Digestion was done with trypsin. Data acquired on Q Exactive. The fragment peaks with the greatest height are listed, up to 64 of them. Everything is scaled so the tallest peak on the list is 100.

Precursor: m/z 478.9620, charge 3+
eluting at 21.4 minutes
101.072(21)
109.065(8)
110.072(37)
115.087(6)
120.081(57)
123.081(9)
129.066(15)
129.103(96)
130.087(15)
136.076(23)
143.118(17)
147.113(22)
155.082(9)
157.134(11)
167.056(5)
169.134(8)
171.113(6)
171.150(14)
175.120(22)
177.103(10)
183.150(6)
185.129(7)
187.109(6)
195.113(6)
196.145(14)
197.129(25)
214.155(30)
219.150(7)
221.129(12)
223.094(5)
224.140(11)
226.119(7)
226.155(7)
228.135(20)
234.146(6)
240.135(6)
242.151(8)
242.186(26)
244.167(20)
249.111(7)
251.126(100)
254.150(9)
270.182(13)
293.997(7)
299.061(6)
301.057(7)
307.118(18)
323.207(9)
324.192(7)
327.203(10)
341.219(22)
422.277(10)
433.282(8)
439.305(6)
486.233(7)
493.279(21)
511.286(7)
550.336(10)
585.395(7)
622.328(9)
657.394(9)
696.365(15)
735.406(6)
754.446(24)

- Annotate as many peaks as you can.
  147.113: y1 +K
244.167: y2 +P
187.109: y3++ +E
657.394: y6 +GVK
754.446: y7 +P
242.151: b2 +QI
341.219: b3 +V
129.103: y1-H2O
130.087: y1-NH3
226.155: y2-H2O
224.140: b2-H2O
323.207: b3-H2O
324.192: b3-NH3
422.277: b4-H2O
550.336: b5-H2O
101.072: a1
214.155: a2
254.150: PGV internal
327.203: VVQ internal
511.286: PGVKE internal

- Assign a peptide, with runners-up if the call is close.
  QIVVQLPGVKEPK
Estimated probability: 0.99

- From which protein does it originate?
  Protein translocase subunit SecD (secD, A0A0K2GGE0), residues 181 to 193.

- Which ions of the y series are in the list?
  y1, y2, y3, y6 and y7.